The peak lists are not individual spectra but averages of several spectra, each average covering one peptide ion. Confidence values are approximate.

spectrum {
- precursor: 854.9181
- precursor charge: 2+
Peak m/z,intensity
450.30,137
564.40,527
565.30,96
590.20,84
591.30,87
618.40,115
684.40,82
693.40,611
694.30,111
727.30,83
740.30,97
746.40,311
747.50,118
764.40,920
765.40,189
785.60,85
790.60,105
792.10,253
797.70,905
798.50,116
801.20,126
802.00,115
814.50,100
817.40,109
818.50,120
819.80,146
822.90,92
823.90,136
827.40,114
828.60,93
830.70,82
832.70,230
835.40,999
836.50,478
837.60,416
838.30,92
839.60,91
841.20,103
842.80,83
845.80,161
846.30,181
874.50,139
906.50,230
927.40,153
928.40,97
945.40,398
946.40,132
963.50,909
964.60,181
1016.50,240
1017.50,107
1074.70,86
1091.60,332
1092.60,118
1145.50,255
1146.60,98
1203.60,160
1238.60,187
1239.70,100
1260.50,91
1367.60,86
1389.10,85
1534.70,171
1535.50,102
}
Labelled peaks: y3 (450.30), y4 (564.40), y5 (693.40), y6 (764.40), y7 (835.40), y8 (906.50), y9 (963.50), y10 (1091.60), y11 (1238.60), y12 (1367.60), y12^2 (684.40), b5 (618.40), b6 (746.40), b8 (874.50), b9 (945.40), b10 (1016.50), b11 (1145.50), b14 (1534.70), y7-H2O (817.40), b9-H2O (927.40), precursor-H2O^2 (845.80), y4 M+1 (565.30), y5 M+1 (694.30), b6 M+1 (747.50), y6 M+1 (765.40), y7 M+1 (836.50), b9-H2O M+1 (928.40), b9 M+1 (946.40), y9 M+1 (964.60), b10 M+1 (1017.50), y10 M+1 (1092.60), b11 M+1 (1146.60), y11 M+1 (1239.70), b14 M+1 (1535.50)
Best candidate: VLEEFQGAAAENFQR, 99%
Modified residues: none; Elemental formula: C75H113N21O25; Calculated monoisotopic mass: 1707.8216 Da; Intensity explained: 66%; Backbone bonds with an ion: 11 of 14; From protein: Exocyst complex component sec6 (sec6, O74846); Residues: 266-280; Species: Schizosaccharomyces pombe

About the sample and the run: Species: Schizosaccharomyces pombe. The technique used to fragment the peptides was CID. Fragments were measured at unit resolution, so match them within 0.5 m/z.